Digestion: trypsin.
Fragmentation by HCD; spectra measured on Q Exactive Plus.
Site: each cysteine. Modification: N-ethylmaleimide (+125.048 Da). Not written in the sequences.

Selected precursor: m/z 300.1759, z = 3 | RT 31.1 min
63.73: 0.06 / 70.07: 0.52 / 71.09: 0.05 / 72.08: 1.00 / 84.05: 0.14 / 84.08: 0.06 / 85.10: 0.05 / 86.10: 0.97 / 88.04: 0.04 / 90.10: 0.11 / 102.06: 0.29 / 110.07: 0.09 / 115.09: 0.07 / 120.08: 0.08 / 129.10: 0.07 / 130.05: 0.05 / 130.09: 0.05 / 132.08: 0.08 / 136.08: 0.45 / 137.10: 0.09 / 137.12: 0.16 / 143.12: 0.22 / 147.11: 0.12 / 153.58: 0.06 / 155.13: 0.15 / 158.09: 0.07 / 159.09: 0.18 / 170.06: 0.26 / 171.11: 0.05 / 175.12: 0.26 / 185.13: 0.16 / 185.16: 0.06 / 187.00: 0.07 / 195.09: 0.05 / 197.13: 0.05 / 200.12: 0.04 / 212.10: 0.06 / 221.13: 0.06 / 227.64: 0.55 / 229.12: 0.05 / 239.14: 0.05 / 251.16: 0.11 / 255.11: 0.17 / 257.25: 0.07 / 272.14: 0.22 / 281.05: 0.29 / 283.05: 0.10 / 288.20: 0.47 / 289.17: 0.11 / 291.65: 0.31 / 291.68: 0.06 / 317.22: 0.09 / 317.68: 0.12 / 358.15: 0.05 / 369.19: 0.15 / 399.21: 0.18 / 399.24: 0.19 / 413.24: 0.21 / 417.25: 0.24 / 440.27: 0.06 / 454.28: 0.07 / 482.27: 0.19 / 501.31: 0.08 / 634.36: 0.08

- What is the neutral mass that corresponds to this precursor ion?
  Taking the proton mass 1.00728 off the m/z and then multiplying by 3 gives 897.506 Da.

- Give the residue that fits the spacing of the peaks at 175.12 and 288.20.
  Gap 113.08: leucine or isoleucine (L/I), residue mass 113.08.

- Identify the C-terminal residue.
  R, arginine.

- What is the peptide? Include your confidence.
  DRPLEIR (99%)

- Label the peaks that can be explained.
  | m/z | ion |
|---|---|
| 175.12 | y1 |
| 288.20 | y2 |
| 417.25 | y3 |
| 272.14 | b2 |
| 369.19 | b3 |
| 482.27 | b4 |
| 158.09 | y1-NH3 |
| 399.24 | y3-H2O |
| 200.12 | y3-H2O++ |
| 255.11 | b2-NH3 |
| 88.04 | a1 |
| 454.28 | a4 |
| 70.07 | immonium P |
| 84.05 | immonium E-H2O |
| 86.10 | immonium L/I |
| 102.06 | immonium E |

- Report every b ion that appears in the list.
  b2, b3 and b4.

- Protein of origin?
  Heat shock protein 75 kDa, mitochondrial (Trap1, A1Z6L9), residues 121 to 127.